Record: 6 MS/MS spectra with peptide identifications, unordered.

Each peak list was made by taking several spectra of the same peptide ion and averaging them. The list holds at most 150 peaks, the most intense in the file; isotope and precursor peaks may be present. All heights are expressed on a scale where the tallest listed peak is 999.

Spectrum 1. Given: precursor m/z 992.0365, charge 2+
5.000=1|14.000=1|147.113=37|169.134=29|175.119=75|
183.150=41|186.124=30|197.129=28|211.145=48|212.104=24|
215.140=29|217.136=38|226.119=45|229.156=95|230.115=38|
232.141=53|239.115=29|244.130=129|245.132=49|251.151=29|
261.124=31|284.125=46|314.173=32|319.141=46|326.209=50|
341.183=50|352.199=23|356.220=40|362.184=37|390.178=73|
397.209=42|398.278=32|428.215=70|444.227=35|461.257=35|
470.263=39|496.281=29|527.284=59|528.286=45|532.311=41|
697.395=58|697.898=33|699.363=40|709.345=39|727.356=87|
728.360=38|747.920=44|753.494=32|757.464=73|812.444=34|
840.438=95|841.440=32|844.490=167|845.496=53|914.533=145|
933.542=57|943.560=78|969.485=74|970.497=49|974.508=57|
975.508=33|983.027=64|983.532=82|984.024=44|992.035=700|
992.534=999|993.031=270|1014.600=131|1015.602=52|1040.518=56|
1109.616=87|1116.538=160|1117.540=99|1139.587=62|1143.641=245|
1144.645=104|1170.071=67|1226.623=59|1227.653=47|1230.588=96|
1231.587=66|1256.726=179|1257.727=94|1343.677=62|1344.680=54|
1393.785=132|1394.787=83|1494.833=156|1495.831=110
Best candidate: FGNAVTHLEAVSPLSTLAR (confident, 99%)
Peak assignments:
parent 2+ iso1: 992.534
parent 2+: 992.035
parent 2+ iso2: 993.031
y(11): 1143.641
y(12): 1256.726
y(8): 844.490
y(14): 1494.833
y(13): 1393.785
y(10): 1014.600
y(14) iso1: 1495.831
y(11) iso1: 1144.645
b(8): 840.438
y(12) iso1: 1257.727
b(7): 727.356
y(13) iso1: 1394.787
parent-H2O 2+ iso1: 983.532
y(9): 943.560
y(1): 175.119
b(9): 969.485
b(4): 390.178
y(7): 757.464
parent-H2O 2+: 983.027
b(11): 1139.587
b(12): 1226.623
y(13) 2+: 697.395
b(10): 1040.518
y(8) iso1: 845.496
y(10) iso1: 1015.602
b(9) iso1: 970.497
internal-PL: 211.145
b(3): 319.141
parent-H2O 2+ iso2: 984.024
y(14) 2+: 747.920
internal-PL-CO: 183.150
a(7): 699.363
b(7)-H2O: 709.345
b(7) iso1: 728.360
a(4): 362.184
a(8): 812.444
y(13) 2+ iso1: 697.898
internal-LEA: 314.173
b(8) iso1: 841.440
internal-TL: 215.140
internal-HL: 251.151
internal-TH: 239.115
internal-TL-H2O: 197.129
internal-THL: 352.199

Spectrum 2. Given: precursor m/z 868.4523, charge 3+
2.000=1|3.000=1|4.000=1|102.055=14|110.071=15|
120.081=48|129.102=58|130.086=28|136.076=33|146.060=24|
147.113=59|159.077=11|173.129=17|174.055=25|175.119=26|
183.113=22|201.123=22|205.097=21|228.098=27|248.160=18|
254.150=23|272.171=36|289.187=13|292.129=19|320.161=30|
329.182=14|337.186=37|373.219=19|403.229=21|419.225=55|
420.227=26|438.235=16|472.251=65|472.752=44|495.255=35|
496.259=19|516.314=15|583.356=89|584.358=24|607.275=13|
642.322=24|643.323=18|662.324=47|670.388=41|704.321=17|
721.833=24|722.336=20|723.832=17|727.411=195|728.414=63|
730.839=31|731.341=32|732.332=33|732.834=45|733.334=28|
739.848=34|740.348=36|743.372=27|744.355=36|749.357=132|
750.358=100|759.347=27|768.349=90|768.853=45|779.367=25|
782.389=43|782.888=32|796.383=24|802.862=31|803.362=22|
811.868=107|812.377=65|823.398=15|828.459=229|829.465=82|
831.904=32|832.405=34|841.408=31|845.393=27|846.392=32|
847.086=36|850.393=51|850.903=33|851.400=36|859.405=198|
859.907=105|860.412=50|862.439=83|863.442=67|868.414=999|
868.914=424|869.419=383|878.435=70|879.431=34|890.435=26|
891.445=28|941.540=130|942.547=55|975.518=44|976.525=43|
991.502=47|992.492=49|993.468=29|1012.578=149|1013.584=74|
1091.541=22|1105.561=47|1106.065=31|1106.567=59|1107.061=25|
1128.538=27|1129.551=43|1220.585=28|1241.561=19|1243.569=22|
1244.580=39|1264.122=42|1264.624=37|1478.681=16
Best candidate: FGSTSELRAGVN[+0.9840]GGSGIALTGSPITPR (confident, 99%)
Peak assignments:
y(8): 828.459
y(7): 727.411
y(10): 1012.578
y(9): 941.540
y(5): 583.356
y(8) iso1: 829.465
y(10) iso1: 1013.584
b(8): 878.435
y(7) iso1: 728.414
b(11) iso1: 1106.567
y(9) iso1: 942.547
Imm-F: 120.081
b(11): 1105.561
y(6): 670.388
b(16) 2+ iso1: 740.348
y(2): 272.171
b(8) iso1: 879.431
b(16) 2+: 739.848
b(18) 2+ iso1: 832.405
b(16)-H2O 2+ iso1: 731.341
b(18) 2+: 831.904
b(16)-H2O 2+: 730.839
b(12): 1220.585
y(1): 175.119
b(17) 2+: 796.383
y(5) iso1: 584.358
b(2): 205.097
b(3): 292.129
y(3): 373.219
b(7)-H2O: 704.321
b(16): 1478.681
b(18)-NH3 2+: 823.398
Imm-E: 102.055
internal-SGIA: 329.182

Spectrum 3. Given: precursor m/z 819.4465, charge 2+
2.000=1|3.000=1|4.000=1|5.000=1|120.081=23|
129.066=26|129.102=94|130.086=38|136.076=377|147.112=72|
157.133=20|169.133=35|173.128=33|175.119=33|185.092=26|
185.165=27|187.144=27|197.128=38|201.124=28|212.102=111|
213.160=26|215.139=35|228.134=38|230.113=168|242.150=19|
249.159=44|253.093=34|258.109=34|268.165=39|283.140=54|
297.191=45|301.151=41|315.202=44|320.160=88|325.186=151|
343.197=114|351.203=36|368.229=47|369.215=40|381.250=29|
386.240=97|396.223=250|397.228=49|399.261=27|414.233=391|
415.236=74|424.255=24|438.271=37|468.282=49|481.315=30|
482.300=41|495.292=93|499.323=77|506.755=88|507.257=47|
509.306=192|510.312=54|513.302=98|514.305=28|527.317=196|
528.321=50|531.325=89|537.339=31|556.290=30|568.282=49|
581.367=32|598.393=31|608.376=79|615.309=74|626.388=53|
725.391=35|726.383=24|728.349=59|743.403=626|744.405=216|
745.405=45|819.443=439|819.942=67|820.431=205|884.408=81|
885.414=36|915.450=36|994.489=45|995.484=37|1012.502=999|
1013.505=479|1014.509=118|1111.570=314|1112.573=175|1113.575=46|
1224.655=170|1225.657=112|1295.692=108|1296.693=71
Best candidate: GATLAIVPGDPDRVEK (confident, 99%)
Peak assignments:
y(9): 1012.502
y(6): 743.403
y(9) iso1: 1013.505
parent 2+: 819.443
b(5): 414.233
y(10): 1111.570
b(5)-H2O: 396.223
y(6) iso1: 744.405
b(6): 527.317
b(6)-H2O: 509.306
y(10) iso1: 1112.573
y(11): 1224.655
b(3): 230.113
b(4)-H2O: 325.186
y(9) iso2: 1014.509
b(4): 343.197
y(11) iso1: 1225.657
b(3)-H2O: 212.102
y(12): 1295.692
a(5): 386.240
y(1)-H2O: 129.102
y(4): 531.325
y(9) 2+: 506.755
b(7)-H2O: 608.376
a(6): 499.323
b(5) iso1: 415.236
y(1): 147.112
y(12) iso1: 1296.693
parent 2+ iso1: 819.942
b(6)-H2O iso1: 510.312
b(7): 626.388
b(6) iso1: 528.321
b(5)-H2O iso1: 397.228
y(9) 2+ iso1: 507.257
y(10) iso2: 1113.575
y(9)-H2O: 994.489
y(6) iso2: 745.405
a(4): 315.202
internal-VP: 197.128
y(1)-NH3: 130.086
y(9)-H2O iso1: 995.484
y(8): 915.450
y(6)-H2O: 725.391
internal-VP-CO: 169.133
internal-TL: 215.139
a(7): 598.393
y(10) 2+: 556.290
internal-AIVP: 381.250
internal-IV-CO: 185.165
internal-TLAI: 399.261
internal-TL-CO: 187.144
internal-IV: 213.160
b(2): 129.066
y(6)-NH3: 726.383

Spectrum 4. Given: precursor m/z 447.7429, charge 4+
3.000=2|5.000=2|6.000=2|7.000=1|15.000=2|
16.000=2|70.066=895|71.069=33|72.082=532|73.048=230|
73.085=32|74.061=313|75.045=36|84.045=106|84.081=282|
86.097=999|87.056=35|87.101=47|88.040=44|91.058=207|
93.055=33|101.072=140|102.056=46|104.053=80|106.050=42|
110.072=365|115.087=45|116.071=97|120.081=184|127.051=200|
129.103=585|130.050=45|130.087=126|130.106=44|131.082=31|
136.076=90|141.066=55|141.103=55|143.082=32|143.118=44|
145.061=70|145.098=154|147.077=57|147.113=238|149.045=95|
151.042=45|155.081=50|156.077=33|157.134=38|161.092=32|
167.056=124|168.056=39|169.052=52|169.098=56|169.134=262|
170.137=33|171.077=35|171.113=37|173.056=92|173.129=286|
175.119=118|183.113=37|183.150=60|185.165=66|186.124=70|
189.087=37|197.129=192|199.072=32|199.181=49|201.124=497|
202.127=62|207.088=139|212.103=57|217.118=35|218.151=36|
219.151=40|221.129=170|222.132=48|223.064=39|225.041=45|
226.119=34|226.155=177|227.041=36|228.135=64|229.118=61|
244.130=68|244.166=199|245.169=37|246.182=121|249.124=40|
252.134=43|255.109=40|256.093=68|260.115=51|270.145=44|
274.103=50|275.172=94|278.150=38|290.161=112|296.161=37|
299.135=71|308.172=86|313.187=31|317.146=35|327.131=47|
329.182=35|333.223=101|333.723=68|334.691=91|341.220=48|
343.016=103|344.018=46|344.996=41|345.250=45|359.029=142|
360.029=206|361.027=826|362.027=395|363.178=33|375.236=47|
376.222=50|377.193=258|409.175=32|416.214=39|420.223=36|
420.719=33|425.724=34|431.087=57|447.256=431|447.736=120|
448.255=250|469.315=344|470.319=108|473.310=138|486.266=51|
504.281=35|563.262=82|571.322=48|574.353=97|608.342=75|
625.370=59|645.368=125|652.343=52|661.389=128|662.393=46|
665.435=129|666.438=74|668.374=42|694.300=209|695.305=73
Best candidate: GDTAGTGGKPATLSTGAVVK (probable, 90%)
Peak assignments:
Imm-L/I: 86.097
Imm-P: 70.066
y(1)-H2O: 129.103
Imm-V: 72.082
y(1) 2+: 74.061
y(3) 2+: 173.129
Imm-K-NH3: 84.081
y(1): 147.113
y(5): 473.310
y(7): 661.389
y(1)-NH3: 130.087
y(2): 246.182
y(6): 574.353
b(2): 173.056
a(2): 145.061
b(3)-H2O: 256.093
internal-GAV: 228.135
b(3): 274.103
b(4)-H2O: 327.131
Imm-L/I iso1: 87.101
y(7) iso1: 662.393
y(3): 345.250
internal-PAT: 270.145
y(1)-H2O iso1: 130.106
Imm-D: 88.040
internal-PAT-H2O: 252.134
internal-STGA: 317.146
internal-TGAV: 329.182
Imm-P iso1: 71.069
Imm-V iso1: 73.085

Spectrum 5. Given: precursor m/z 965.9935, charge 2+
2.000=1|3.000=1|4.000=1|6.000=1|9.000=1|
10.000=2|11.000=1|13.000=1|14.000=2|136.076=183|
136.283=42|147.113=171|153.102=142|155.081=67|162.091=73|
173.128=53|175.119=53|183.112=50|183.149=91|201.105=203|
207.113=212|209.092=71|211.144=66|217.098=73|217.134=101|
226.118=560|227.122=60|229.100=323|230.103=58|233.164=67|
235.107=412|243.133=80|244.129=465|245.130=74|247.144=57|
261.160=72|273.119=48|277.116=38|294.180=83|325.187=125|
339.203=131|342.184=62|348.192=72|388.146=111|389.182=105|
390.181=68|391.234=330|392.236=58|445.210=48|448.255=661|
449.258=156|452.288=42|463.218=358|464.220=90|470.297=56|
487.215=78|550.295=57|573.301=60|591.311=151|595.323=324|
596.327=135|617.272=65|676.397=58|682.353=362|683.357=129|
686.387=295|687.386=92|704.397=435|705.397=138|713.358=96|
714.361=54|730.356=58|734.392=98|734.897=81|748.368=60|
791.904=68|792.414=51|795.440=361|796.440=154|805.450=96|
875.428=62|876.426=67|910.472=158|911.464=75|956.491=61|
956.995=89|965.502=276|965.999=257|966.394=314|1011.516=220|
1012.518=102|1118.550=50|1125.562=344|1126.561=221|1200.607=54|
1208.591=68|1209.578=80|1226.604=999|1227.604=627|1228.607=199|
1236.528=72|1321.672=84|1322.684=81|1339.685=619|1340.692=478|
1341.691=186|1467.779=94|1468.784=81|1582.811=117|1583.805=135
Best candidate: FSIDKLTN[+0.9840]TDLSFGPFK (confident, 99%)
Peak assignments:
y(4): 448.255
internal-DK: 244.129
b(6): 704.397
b(2): 235.107
y(6): 682.353
y(7): 795.440
b(4): 463.218
y(3): 391.234
y(5): 595.323
b(6)-H2O: 686.387
parent 2+: 965.999
y(9): 1011.516
a(2): 207.113
y(1): 147.113
y(8): 910.472
y(4) iso1: 449.258
y(7) iso1: 796.440
b(5): 591.311
b(6) iso1: 705.397
y(5) iso1: 596.327
y(14): 1583.805
y(6) iso1: 683.357
internal-SFGP: 389.182
y(9) iso1: 1012.518
internal-PF-CO: 217.134
b(7): 805.450
b(6)-H2O iso1: 687.386
b(4) iso1: 464.220
parent-H2O 2+: 956.995
y(2): 294.180
y(11)-H2O: 1209.578
y(8) iso1: 911.464
internal-PF: 245.130
b(2)-H2O: 217.098
b(3): 348.192
internal-GP: 155.081
b(5)-H2O: 573.301
y(3) iso1: 392.236
a(6): 676.397
internal-IDKL: 470.297
b(4)-H2O: 445.210

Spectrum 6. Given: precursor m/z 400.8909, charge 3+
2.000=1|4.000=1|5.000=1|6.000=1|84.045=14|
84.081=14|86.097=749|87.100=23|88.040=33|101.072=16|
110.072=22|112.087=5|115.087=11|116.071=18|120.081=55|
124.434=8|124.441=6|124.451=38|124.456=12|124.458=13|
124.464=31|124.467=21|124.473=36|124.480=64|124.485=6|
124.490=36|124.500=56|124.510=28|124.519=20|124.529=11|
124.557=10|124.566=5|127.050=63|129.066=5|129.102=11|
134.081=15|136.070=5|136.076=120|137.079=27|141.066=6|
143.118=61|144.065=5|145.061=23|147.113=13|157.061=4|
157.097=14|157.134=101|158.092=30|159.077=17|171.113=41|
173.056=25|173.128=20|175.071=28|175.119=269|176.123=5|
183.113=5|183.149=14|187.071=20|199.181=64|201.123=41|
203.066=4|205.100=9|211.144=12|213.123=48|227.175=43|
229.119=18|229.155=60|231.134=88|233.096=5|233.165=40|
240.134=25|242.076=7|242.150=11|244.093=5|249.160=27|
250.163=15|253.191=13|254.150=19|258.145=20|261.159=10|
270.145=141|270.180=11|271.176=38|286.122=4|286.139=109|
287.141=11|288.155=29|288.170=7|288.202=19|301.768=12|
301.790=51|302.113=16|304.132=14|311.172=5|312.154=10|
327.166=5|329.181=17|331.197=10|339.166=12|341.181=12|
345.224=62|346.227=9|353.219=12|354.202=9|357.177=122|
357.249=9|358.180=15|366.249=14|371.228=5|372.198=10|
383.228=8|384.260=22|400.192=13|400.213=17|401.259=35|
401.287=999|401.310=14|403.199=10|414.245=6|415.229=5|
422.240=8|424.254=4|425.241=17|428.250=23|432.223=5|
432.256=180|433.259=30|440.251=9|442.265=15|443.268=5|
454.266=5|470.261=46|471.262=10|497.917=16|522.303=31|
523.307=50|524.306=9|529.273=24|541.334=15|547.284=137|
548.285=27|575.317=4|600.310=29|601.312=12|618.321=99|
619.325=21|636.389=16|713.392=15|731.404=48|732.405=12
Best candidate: GDIAILADSGIR (confident, 99%)
Peak assignments:
Imm-L/I: 86.097
y(1): 175.119
y(4): 432.256
y(5): 547.284
b(4): 357.177
b(3): 286.139
y(6): 618.321
internal-IL-CO: 199.181
y(3): 345.224
internal-GI-CO: 143.118
y(7): 731.404
b(5): 470.261
internal-IL: 227.175
internal-DI-CO: 201.123
internal-GI: 171.113
y(2)-NH3: 271.176
Imm-D: 88.040
y(4) iso1: 433.259
y(1)-NH3: 158.092
y(6)-H2O: 600.310
internal-DS-CO: 175.071
y(5) iso1: 548.285
b(2): 173.056
y(5)-H2O: 529.273
a(2): 145.061
Imm-L/I iso1: 87.100
y(6) iso1: 619.325
internal-AD: 187.071
a(3): 258.145
y(2): 288.202
internal-DI: 229.119
internal-AD-CO: 159.077
a(4): 329.181
a(5): 442.265
y(7)-H2O: 713.392
b(4) iso1: 358.180
y(7) iso1: 732.405
b(4)-H2O: 339.166
y(6)-H2O iso1: 601.312
b(3) iso1: 287.141
b(5) iso1: 471.262
y(3) iso1: 346.227
y(4)-H2O: 414.245
y(1) iso1: 176.123
Imm-R-NH3: 112.087
y(4)-NH3: 415.229
a(5) iso1: 443.268
internal-DS: 203.066

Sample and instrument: Organism: Escherichia coli. Fragmentation was carried out by HCD.